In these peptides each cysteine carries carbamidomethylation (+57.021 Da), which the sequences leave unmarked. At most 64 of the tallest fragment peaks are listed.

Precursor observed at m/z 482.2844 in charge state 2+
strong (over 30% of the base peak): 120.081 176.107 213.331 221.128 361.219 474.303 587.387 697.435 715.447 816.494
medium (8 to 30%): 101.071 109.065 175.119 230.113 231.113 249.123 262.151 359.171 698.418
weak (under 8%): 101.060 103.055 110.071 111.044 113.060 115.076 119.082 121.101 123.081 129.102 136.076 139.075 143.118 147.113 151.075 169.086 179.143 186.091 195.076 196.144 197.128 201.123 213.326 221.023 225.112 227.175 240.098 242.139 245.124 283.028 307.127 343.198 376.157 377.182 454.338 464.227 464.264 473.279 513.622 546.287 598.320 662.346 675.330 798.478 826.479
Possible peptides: {"FTQLLVSR": "99%"}
Elemental formula: C44H74N12O12; Share of listed intensity explained: 71%; Cleavages seen: 7 of 7; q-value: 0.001; Protein's organism: Homo sapiens; Neutral mass: 962.554 Da; Termini: one end was not made by the enzyme; Stretches of unproven order: none
Annotation:
175.119	y_1+
262.151	y_2+
361.219	y_3+
474.303	y_4+
587.387	y_5+
715.447	y_6+
816.494	y_7+
249.123	b_2+
377.182	b_3+
245.124	y_2-NH3+
697.435	y_6-H2O+
698.418	y_6-NH3+
798.478	y_7-H2O+
231.113	b_2-H2O+
359.171	b_3-H2O+
221.128	a_2+
473.279	parent-H2O++
227.175	internal-LL
230.113	internal-TQ
343.198	internal-TQL
101.071	immonium Q
120.081	immonium F

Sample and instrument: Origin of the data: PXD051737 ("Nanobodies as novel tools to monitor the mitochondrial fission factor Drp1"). Sample: Homo sapiens. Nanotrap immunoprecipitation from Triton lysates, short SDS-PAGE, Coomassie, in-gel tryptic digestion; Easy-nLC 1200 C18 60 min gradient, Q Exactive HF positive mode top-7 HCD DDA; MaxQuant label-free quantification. Sample details: strain: U2OS; material: cell lysate pull-down (bound fraction); extract: nanotrap immunoprecipitation. Protein cleavage by trypsin. The spectra were recorded on Q Exactive HF. Fragments with a clear isotope pattern were recalculated as singly charged ions.